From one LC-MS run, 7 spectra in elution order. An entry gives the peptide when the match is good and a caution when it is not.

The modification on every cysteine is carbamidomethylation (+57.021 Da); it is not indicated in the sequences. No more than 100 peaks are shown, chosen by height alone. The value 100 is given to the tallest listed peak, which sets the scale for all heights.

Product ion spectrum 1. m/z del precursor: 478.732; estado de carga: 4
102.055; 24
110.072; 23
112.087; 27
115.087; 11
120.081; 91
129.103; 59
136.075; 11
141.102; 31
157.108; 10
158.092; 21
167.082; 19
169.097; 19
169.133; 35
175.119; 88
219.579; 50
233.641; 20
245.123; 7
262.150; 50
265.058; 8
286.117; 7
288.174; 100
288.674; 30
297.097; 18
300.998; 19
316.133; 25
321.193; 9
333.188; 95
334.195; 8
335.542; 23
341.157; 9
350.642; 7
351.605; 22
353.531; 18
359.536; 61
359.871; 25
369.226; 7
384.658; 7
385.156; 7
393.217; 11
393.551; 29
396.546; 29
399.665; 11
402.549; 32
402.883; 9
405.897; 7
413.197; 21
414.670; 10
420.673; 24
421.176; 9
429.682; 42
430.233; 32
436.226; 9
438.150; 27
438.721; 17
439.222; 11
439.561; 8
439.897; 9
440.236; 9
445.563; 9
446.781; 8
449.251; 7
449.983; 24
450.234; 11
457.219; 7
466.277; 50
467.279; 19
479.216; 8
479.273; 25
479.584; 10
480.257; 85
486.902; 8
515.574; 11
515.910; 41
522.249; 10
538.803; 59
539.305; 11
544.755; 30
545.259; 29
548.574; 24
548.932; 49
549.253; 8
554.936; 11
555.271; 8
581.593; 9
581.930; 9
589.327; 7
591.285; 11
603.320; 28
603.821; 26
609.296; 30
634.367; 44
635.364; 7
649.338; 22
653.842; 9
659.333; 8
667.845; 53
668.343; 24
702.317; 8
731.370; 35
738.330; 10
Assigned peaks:
- y1+, 175.119
- y2+, 262.150
- y3+, 333.188
- y5+, 609.296
- y6+, 738.330
- b7++, 446.781
- y1-H2O+, 157.108
- y1-NH3+, 158.092
- y2-NH3+, 245.123
- y5-H2O+, 591.285
- b9-H3PO4++, 538.803
- b10-H3PO4++, 603.320
- b11-H3PO4++, 667.845
- int RKPS[Phospho], 549.253
- immonium E, 102.055
- immonium R-NH3, 112.087
- immonium F, 120.081
- b9-H3PO4++ 13C, 539.305
- b10-H3PO4++ 13C, 603.821
- b11-H3PO4++ 13C, 668.343
First choice: RKPERKPS[Phospho]DEEFASR
How sure: 0.99

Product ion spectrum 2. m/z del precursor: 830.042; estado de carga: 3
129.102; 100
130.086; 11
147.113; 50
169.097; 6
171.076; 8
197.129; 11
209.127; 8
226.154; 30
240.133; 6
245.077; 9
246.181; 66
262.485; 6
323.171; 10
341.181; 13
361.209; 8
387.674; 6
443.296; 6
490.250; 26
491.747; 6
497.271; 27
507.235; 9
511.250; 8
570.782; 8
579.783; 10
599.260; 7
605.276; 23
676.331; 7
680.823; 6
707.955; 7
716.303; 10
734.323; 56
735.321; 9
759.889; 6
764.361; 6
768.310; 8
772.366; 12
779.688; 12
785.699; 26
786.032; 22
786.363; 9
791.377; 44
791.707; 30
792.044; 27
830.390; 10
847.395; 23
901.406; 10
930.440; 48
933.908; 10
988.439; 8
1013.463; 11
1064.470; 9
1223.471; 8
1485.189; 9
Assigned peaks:
- y1+, 147.113
- y2+, 246.181
- y3+, 361.209
- y4+, 490.250
- y5+, 605.276
- y6+, 734.323
- y7+, 847.395
- b2+, 226.154
- b3+, 341.181
- b5+, 497.271
- b11++, 579.783
- y1-H2O+, 129.102
- y1-NH3+, 130.086
- y6-H2O+, 716.303
- y8-H3PO4+, 930.440
- b2-NH3+, 209.127
- b3-H2O+, 323.171
- b5-H2O++, 240.133
- b11-H2O++, 570.782
- b15-H3PO4++, 772.366
- b17-NH3++, 933.908
- int ED, 245.077
- y6+ 13C, 735.321
First choice: KPDGVKESTESSNTT[Phospho]IEDEDVK
How sure: 0.35
Also possible: KPDGVKESTESS[Phospho]NTTIEDEDVK, 0.20; KPDGVKESTESSNT[Phospho]TIEDEDVK, 0.15; KPDGVKESTES[Phospho]SNTTIEDEDVK, 0.15

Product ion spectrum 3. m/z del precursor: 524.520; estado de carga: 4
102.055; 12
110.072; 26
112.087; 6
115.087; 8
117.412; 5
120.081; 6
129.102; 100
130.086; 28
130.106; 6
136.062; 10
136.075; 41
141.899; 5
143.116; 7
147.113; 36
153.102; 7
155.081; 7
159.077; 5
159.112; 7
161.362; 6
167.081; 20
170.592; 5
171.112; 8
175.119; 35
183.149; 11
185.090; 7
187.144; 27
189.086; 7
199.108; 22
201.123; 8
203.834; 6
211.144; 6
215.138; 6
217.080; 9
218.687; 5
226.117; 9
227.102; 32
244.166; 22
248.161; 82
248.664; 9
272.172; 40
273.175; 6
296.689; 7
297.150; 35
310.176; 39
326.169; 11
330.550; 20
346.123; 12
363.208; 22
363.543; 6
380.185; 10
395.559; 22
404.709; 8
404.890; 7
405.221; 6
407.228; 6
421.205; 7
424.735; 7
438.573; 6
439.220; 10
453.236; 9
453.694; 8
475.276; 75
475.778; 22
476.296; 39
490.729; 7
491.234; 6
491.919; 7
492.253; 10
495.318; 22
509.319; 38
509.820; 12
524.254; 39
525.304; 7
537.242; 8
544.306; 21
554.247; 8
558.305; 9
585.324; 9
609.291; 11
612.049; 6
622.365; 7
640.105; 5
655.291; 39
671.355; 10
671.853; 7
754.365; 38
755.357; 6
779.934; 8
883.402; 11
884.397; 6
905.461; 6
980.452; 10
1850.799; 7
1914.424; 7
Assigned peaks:
- y1+, 147.113
- y2+, 310.176
- y3+, 439.220
- y4+, 554.247
- y5+, 655.291
- y6+, 754.365
- y7+, 883.402
- y8+, 980.452
- y8++, 490.729
- y15+++, 609.291
- b4++, 297.150
- b7+, 905.461
- b7++, 453.236
- b9++, 558.305
- b10+++, 404.890
- b11++, 671.355
- y1-H2O+, 129.102
- y1-NH3+, 130.086
- y3-H2O+, 421.205
- b4-H3PO4+, 495.318
- b4-H3PO4++, 248.161
- b5-H3PO4++, 296.689
- b6-H2O++, 380.185
- b9-H3PO4++, 509.319
- b11-H3PO4++, 622.365
- b14-H3PO4++, 779.934
- int PEV, 326.169
- int TDE, 346.123
- immonium E, 102.055
- immonium R-NH3, 112.087
- immonium Y, 136.075
- y1-H2O+ 13C, 130.106
- b4-H3PO4++ 13C, 248.664
- b10+++ 13C, 405.221
- y8++ 13C, 491.234
- b9-H3PO4++ 13C, 509.820
- b11++ 13C, 671.853
First choice: IRRS[Phospho]PSKPLPEVTDEYK
How sure: 0.99

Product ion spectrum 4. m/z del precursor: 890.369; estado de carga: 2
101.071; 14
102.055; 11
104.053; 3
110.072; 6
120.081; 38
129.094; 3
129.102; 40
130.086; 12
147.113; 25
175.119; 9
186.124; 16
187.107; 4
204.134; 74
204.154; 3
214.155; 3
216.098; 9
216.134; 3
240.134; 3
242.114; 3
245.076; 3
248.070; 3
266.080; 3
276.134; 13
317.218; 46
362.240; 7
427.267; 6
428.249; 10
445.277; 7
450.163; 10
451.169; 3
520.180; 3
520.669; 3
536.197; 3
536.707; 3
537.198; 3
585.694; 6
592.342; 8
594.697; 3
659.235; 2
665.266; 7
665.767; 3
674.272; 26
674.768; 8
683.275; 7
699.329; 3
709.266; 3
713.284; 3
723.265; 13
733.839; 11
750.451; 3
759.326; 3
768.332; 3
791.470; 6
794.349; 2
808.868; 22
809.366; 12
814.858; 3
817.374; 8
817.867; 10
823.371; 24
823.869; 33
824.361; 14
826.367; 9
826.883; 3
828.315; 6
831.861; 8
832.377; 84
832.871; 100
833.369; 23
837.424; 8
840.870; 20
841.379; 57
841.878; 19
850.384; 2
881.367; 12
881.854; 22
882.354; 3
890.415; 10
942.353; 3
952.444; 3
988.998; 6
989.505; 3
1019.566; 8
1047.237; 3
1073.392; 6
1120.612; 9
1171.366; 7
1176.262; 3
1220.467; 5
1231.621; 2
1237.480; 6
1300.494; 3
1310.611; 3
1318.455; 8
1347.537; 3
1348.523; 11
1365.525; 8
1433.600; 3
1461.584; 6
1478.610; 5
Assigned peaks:
- y1+, 147.113
- y2+, 204.134
- y3+, 317.218
- y4+, 445.277
- y5+, 592.342
- y7+, 837.424
- y8+, 952.444
- y11+, 1310.611
- y12++, 699.329
- b2+, 216.098
- b10++, 594.697
- y1-H2O+, 129.102
- y1-NH3+, 130.086
- y2-H2O+, 186.124
- y2-NH3+, 187.107
- y4-H2O+, 427.267
- y4-NH3+, 428.249
- y13-H3PO4++, 733.839
- b9-H2O++, 520.180
- b9-NH3++, 520.669
- b10-NH3+, 1171.366
- b10-H2O++, 585.694
- b11-H3PO4+, 1237.480
- b11-NH3+, 1318.455
- b11-H2O++, 659.235
- b12-H3PO4++, 683.275
- b12-H2O++, 723.265
- b13-H3PO4+, 1478.610
- b14-H3PO4++, 768.332
- a1+, 101.071
- prec-H3PO4++, 841.379
- prec-H2O++, 881.367
- prec-NH3++, 881.854
- int FQ, 276.134
- immonium M, 104.053
- immonium F, 120.081
- prec-H3PO4++ 13C, 841.878
- prec-NH3++ 13C, 882.354
First choice: QSS[Phospho]SSRDDNMFQIGK
How sure: 0.90
Also possible: QSSS[Phospho]SRDDNMFQIGK, 0.05

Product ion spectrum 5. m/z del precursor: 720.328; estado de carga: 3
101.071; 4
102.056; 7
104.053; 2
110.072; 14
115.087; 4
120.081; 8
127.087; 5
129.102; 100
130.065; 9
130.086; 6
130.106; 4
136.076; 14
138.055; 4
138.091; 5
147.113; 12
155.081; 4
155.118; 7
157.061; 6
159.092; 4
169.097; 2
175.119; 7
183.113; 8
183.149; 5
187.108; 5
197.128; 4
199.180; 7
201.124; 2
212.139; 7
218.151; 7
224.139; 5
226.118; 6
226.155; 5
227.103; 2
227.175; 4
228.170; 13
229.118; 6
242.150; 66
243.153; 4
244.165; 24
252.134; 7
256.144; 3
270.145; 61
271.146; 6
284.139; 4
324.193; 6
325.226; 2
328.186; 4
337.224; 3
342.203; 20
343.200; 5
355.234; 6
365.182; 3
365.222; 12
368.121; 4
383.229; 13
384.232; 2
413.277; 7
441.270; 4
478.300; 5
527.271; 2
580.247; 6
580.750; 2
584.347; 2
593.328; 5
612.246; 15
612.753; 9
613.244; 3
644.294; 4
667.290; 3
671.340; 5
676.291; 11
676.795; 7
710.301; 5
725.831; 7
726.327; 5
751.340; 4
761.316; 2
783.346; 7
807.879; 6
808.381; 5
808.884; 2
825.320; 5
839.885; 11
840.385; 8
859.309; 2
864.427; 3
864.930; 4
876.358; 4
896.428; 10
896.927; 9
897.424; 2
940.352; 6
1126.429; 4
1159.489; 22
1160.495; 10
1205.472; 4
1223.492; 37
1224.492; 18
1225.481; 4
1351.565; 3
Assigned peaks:
- y1+, 147.113
- y2+, 218.151
- y3+, 365.182
- y6+, 710.301
- y7+, 825.320
- y8+, 940.352
- y9+, 1126.429
- y10+, 1223.492
- y10++, 612.246
- y11+, 1351.565
- y11++, 676.291
- y12++, 725.831
- y13++, 783.346
- y14++, 839.885
- y15++, 896.428
- b3+, 368.121
- y1-H2O+, 129.102
- y1-NH3+, 130.086
- y2-NH3+, 201.124
- y8-CH4SO+, 876.358
- y10-CH4SO+, 1159.489
- y10-H2O+, 1205.472
- y10-CH4SO++, 580.247
- y11-CH4SO++, 644.294
- y11-H2O++, 667.290
- y13-CH4SO++, 751.340
- y14-CH4SO++, 807.879
- y15-CH4SO++, 864.427
- b2-H3PO4+, 157.061
- b3-H3PO4+, 270.145
- b4-H3PO4+, 383.229
- int LDV, 328.186
- int LLD, 342.203
- int LLDV, 441.270
- immonium E, 102.056
- immonium M, 104.053
- immonium W, 159.092
- y1-H2O+ 13C, 130.106
- b3-H3PO4+ 13C, 271.146
- b4-H3PO4+ 13C, 384.232
- y10-CH4SO++ 13C, 580.750
- y10++ 13C, 612.753
- y11++ 13C, 676.795
- y12++ 13C, 726.327
- y14-CH4SO++ 13C, 808.381
- y14-CH4SO++ 13C2, 808.884
- y14++ 13C, 840.385
- y15-CH4SO++ 13C, 864.930
- y15++ 13C, 896.927
- y15++ 13C2, 897.424
- y10-CH4SO+ 13C, 1160.495
- y10+ 13C, 1224.492
First choice: SS[Phospho]ILLDVKPWDDETDM[Oxidation]AK
How sure: 0.70
Also possible: S[Phospho]SILLDVKPWDDETDM[Oxidation]AK, 0.25

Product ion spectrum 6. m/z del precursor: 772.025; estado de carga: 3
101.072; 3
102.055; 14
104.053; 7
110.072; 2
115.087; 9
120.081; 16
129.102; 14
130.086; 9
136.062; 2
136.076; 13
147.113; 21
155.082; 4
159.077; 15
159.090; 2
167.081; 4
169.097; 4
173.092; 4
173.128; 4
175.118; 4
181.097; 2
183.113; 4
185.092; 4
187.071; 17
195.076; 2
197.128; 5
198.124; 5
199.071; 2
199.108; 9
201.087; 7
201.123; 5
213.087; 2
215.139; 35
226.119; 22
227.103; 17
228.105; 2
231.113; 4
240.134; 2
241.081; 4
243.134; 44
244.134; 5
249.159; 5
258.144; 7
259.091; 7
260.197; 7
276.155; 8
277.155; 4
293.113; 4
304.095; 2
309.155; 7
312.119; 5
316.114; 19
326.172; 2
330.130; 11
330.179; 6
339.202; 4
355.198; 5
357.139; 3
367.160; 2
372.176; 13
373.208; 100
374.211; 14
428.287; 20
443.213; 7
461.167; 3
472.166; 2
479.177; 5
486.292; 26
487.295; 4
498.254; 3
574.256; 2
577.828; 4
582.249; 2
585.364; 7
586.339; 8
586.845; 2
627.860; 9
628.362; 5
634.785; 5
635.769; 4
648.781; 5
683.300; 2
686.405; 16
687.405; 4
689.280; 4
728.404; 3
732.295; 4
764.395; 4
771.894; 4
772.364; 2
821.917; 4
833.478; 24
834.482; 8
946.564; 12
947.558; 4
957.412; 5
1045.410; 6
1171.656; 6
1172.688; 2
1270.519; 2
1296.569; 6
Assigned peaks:
- y1+, 147.113
- y2+, 276.155
- y3+, 373.208
- y4+, 486.292
- y5+, 585.364
- y6+, 686.405
- y7+, 833.478
- y8+, 946.564
- y10++, 586.339
- b2+, 243.134
- b3+, 372.176
- b4+, 443.213
- b5+, 574.256
- b6+, 689.280
- y1-H2O+, 129.102
- y1-NH3+, 130.086
- y2-H2O+, 258.144
- y3-H2O+, 355.198
- y10-NH3++, 577.828
- y11-H3PO4++, 627.860
- y15-H3PO4++, 821.917
- b10-H3PO4+, 1045.410
- b12-H3PO4+, 1270.519
- a2+, 215.139
- int EA-CO, 173.092
- int TV-CO, 173.128
- int TV-H2O, 183.113
- int PQ-CO, 198.124
- int PE-CO, 199.108
- int EA, 201.087
- int TV, 201.123
- int PQ, 226.119
- int PE, 227.103
- int EE-H2O, 241.081
- int EE, 259.091
- int MDG, 304.095
- int EEA-H2O, 312.119
- int EEA, 330.130
- int PQL, 339.202
- int EEAM, 461.167
- immonium Q, 101.072
- immonium E, 102.055
- immonium M, 104.053
- immonium F, 120.081
- int PE 13C, 228.105
- b2+ 13C, 244.134
- y3+ 13C, 374.211
- y4+ 13C, 487.295
- y10++ 13C, 586.845
- y11-H3PO4++ 13C, 628.362
- y6+ 13C, 687.405
- y7+ 13C, 834.482
First choice: IEEAMDGSET[Phospho]PQLFTVLPEK
How sure: 0.95

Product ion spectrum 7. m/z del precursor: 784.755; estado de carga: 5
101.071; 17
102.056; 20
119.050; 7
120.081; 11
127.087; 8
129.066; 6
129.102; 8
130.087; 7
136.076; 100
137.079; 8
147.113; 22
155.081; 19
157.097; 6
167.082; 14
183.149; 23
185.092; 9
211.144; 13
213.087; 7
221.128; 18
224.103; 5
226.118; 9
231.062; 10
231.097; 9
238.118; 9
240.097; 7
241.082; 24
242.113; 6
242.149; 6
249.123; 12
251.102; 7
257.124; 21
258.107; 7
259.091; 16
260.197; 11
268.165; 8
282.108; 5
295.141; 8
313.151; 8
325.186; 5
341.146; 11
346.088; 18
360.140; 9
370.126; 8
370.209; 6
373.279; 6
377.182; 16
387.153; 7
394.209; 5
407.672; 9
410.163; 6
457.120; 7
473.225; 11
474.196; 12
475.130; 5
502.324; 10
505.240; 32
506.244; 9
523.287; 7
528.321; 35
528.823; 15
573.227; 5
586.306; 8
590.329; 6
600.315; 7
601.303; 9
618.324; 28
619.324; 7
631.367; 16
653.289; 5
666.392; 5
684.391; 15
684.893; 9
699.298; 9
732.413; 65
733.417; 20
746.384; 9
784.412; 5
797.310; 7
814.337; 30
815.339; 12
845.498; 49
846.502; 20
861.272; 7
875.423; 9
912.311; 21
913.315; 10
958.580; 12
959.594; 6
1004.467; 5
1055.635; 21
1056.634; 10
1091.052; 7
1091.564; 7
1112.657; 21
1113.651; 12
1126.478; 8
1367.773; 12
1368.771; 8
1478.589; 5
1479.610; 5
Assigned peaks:
- y1+, 147.113
- y2+, 260.197
- y3+, 373.279
- y4+, 502.324
- y5+, 631.367
- y6+, 732.413
- y7+, 845.498
- y8+, 958.580
- y9+, 1055.635
- y9++, 528.321
- y10+, 1112.657
- y13+, 1367.773
- y13++, 684.391
- b2+, 249.123
- b3+, 377.182
- b4+, 505.240
- b5+, 618.324
- b6+, 746.384
- b7+, 875.423
- b8+, 1004.467
- b12+, 1478.589
- y1-H2O+, 129.102
- y1-NH3+, 130.087
- y21-H3PO4++, 1091.052
- b5-H2O+, 600.315
- b5-NH3+, 601.303
- a2+, 221.128
- a5+, 590.329
- int PG-CO, 127.087
- int AG, 129.066
- int PG, 155.081
- int PS-CO, 157.097
- int PS-H2O, 167.082
- int PL-CO, 183.149
- int PS, 185.092
- int PL, 211.144
- int DP, 213.087
- int PGS-H2O, 224.103
- int PQ, 226.118
- int DD, 231.062
- int TE, 231.097
- int QE-H2O, 240.097
- int EE-H2O, 241.082
- int PGS, 242.113
- int QI, 242.149
- int SY, 251.102
- int QQ, 257.124
- int QE, 258.107
- int EE, 259.091
- int GPL, 268.165
- int PSAG, 313.151
- int PQD, 341.146
- int DDD, 346.088
- int TEE, 360.140
- int QQI, 370.209
- int QEE, 387.153
- int LTEE, 473.225
- int EDDD, 475.130
- int PSAGPL, 523.287
- immonium Q, 101.071
- immonium E, 102.056
- immonium F, 120.081
- immonium Y, 136.076
- immonium Y 13C, 137.079
- b4+ 13C, 506.244
- y9++ 13C, 528.823
- b5+ 13C, 619.324
- y13++ 13C, 684.893
- y6+ 13C, 733.417
- y7+ 13C, 846.502
- y9+ 13C, 1056.634
- y10+ 13C, 1113.651
- y13+ 13C, 1368.771
First choice: TFQQIQEEEDDDYPGSYS[Phospho]PQDPSAGPLLTEELIK
How sure: 0.75
Also possible: TFQQIQEEEDDDYPGS[Phospho]YSPQDPSAGPLLTEELIK, 0.20

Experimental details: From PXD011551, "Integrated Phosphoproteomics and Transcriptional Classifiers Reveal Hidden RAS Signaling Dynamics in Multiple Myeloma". The origin of the sample is Homo sapiens. Sample details: health: multiple myeloma; strain: AMO-1; extract: phosphopeptide enrichment (Fe3+-IMAC). Protease: trypsin. Note that the data were acquired on Q Exactive Plus with HCD fragmentation.